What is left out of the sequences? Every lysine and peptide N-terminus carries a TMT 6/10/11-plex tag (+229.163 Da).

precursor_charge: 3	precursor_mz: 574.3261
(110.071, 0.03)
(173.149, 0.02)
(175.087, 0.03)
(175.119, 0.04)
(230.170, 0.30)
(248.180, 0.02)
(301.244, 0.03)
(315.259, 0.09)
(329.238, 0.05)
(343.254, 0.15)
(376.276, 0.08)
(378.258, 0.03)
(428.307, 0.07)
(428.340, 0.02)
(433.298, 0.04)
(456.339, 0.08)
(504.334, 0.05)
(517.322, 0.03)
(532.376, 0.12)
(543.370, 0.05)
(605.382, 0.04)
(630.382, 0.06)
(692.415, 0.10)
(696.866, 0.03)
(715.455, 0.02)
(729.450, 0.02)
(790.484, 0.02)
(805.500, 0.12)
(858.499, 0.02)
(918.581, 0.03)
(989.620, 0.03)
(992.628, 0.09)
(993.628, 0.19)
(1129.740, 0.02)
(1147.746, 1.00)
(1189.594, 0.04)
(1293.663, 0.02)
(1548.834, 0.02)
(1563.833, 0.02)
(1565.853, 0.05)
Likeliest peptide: VVW(+15.99)VEESDKR [75%]
Identified fragments:
m/z 230.170: tag ion
m/z 532.376: y2
m/z 428.307: b2
m/z 630.382: b3
m/z 329.238: b1
m/z 175.119: y1
m/z 1189.594: b8
m/z 696.866: y9 2+
m/z 301.244: a1
m/z 729.450: b4
m/z 1293.663: y8
m/z 858.499: b5

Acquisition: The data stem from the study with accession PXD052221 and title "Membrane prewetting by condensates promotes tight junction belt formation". The specimen is from Canis lupus familiaris. Sample conditions: strain: MDCK-II. Cleaved with trypsin. Instrument of acquisition: Orbitrap Fusion Lumos.